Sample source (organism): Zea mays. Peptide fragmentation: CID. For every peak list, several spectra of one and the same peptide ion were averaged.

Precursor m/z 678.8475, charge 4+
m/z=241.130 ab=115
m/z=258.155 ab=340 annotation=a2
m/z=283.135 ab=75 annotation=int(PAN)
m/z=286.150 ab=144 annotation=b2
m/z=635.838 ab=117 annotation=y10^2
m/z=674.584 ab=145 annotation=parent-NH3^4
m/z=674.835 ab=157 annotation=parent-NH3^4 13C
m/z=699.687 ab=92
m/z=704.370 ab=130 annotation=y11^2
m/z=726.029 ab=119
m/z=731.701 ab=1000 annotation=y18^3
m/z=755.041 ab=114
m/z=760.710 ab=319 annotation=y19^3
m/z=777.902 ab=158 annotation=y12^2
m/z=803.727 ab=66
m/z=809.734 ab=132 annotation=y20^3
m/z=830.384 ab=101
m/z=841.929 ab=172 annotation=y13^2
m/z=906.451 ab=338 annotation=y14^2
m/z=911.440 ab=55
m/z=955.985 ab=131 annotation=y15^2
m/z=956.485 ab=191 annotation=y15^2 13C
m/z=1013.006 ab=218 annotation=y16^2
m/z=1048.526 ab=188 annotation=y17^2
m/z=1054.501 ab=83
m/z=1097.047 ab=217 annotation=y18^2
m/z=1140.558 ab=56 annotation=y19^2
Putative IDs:
  WVFSPANVEQFHVSDRPWEILR 0.99
Calculated monoisotopic mass: 2711.3609 Da | Bonds covered: 11 of 21